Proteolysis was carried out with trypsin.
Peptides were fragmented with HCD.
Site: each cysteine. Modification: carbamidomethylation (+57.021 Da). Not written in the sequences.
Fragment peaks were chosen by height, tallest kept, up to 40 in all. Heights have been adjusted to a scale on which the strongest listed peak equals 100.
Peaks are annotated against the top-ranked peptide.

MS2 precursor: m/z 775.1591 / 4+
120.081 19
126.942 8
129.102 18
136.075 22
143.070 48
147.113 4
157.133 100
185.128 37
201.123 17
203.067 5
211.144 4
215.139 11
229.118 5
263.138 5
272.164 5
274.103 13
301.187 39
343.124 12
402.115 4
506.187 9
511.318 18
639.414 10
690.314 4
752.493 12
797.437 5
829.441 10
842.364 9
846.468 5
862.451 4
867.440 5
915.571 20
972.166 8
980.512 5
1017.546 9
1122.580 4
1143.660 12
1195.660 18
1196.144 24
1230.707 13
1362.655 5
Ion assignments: 147.113 y1 +K, 301.187 y3 +PG, 511.318 y5 +PL, 639.414 y6 +K, 752.493 y7 +L, 915.571 y8 +Y, 1143.660 y10 +DI, 1230.707 y11 +S, 1195.660 y20(2+), 797.437 y20(3+), 185.128 b2 +AL, 272.164 b3 +S, 129.102 y1-H2O, 690.314 b7-H2O, 157.133 a2, 201.123 internal-LS, 203.067 internal-SD, 211.144 internal-PL, 229.118 internal-DI, 274.103 internal-SDA, 120.081 imm(F), 136.075 imm(Y)
Peptide: ALSDASYPFIKDIDW(+31.99)LSDIYLKPLPGK (35%); else another sequence or form (65%)